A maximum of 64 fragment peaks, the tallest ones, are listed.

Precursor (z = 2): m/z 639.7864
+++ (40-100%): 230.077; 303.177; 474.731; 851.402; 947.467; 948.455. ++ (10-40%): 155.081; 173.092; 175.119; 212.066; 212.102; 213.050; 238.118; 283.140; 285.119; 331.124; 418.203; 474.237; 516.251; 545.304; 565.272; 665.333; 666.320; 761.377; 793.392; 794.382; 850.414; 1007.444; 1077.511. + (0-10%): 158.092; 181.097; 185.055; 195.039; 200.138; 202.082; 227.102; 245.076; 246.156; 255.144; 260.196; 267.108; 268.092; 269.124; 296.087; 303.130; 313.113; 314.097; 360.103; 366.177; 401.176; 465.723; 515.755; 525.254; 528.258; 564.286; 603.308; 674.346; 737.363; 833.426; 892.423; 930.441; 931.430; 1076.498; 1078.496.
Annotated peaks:
158.092  y1-NH3
175.119  y1
246.156  y2
545.304  y5
674.346  y6
761.377  y7
892.423  y8
1007.444  y9
Likeliest peptide: AAEDMSEAEVAR (high)
Modified residues: none
Calculated mass: 1277.5558 Da
Mass error: +1.9 ppm
Share of listed intensity explained: 8%
Cleavages seen: 7 of 11
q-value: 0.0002
Likely co-fragmented peptide: DNTPGGATFNGAR [z=2] - b2 230.077, y3 303.177, b3 331.124, y5 564.286, y6 665.333, y8 793.392, y9 850.414, y10 947.467

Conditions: Organisms in this study: Alteromonas macleodii and Ruegeria pomeroyi DSS-3. Sample details: strain: DSS-3; material: cells; medium: acetate. Protease for the digest: trypsin. Tandem mass spectra were obtained on Orbitrap Fusion.